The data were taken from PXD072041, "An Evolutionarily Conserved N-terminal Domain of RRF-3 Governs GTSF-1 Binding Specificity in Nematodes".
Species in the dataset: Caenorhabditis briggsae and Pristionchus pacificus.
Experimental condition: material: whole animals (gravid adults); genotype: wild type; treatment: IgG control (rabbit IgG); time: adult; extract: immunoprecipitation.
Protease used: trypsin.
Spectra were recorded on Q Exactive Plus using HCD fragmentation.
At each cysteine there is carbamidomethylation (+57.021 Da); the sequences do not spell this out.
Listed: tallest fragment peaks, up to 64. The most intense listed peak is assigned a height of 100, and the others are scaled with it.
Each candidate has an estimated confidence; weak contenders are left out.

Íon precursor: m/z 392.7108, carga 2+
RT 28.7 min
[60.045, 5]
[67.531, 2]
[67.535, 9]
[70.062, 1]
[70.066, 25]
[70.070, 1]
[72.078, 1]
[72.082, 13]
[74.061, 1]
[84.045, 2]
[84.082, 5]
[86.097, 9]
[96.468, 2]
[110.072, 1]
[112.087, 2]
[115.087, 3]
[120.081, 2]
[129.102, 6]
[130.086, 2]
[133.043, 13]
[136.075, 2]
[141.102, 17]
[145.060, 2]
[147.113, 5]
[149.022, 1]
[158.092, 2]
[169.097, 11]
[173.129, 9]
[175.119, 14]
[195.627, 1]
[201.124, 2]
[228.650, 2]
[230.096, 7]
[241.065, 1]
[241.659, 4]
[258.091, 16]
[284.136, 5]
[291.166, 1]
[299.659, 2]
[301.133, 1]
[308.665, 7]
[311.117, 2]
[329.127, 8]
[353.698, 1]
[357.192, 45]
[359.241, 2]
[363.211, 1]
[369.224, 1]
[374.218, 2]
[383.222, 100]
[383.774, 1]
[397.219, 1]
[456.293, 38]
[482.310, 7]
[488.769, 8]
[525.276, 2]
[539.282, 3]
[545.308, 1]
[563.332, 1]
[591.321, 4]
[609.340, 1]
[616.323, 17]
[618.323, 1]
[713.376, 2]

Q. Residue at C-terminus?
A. R, that is, arginine.

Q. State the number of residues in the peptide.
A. 7 residues.

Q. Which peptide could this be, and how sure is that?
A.
- APCPALR, 0.95

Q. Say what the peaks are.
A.
357.19,y6 2+
456.29,y4
70.07,imm P
141.10,a2
616.32,y5
258.09,internal PC
175.12,y1
133.04,imm C(cam)
169.10,b2
86.10,imm L/I
329.13,b3
230.10,internal PC-CO
308.67,y5 2+
158.09,y1-NH3
713.38,y6
112.09,imm R-NH3
311.12,b3-H2O
228.65,y4 2+
359.24,y3
301.13,a3

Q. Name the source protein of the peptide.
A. Uncharacterized protein (WBGene00112426, A0A2A6CCN8, Pristionchus pacificus), residues 259 to 265.

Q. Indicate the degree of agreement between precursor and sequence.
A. The calculated value is m/z 392.7103, and the resulting error is +1.2 ppm.

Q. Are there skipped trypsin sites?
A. Missed sites: 0.